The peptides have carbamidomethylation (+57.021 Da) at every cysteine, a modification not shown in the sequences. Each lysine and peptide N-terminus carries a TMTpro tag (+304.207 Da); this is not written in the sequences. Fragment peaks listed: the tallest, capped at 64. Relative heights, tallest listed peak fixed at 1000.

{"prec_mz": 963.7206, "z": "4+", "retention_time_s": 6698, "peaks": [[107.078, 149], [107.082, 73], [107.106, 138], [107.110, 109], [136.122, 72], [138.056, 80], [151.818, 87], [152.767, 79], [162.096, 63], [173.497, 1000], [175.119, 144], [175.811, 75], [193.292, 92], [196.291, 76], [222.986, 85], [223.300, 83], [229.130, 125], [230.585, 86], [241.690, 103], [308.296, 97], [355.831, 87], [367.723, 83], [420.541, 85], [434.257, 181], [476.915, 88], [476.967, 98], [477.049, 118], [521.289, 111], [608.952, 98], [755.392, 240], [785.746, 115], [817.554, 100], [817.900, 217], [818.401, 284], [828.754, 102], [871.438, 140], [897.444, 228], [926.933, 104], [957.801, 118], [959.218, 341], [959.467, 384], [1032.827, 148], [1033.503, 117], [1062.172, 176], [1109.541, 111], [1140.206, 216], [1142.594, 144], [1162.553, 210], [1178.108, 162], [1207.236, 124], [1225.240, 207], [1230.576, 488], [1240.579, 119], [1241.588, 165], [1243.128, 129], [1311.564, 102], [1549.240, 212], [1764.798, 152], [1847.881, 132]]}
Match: ESFSPEEEEEAKSEGTSARPGSEAMVASSAR picked at isotope +1 (35%)
Precursor neutral mass: 3850.853 Da (M+1 peak)
Assignments:
ion	m/z
y1	175.119
y2-17	229.130
b1	434.257
b2	521.289
b4	755.392
y17^2	817.900
y17^2 13C	818.401
y23^3	871.438
precursor-17^4	959.218
precursor-17^4 13C	959.467
y27^3	1032.827
y12	1162.553

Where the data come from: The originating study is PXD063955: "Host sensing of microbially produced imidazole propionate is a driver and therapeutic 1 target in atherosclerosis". This sample is of Mus musculus origin. The study tests whether the microbial metabolite imidazole propionate (ImP) drives atherosclerosis through the imidazoline-1 receptor in myeloid cells. Mouse bone marrow-derived macrophages and embryonic fibroblasts were treated in vitro with or without ImP (10 µM), with or without the receptor antagonist AGN192403, for 3 h, then analysed by proteomics and phosphoproteomics. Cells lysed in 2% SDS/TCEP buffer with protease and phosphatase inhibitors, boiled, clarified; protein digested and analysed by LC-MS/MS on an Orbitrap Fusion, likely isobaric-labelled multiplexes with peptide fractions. The proteins had been digested by trypsin. The spectra come from Orbitrap Fusion, and fragmentation was by HCD.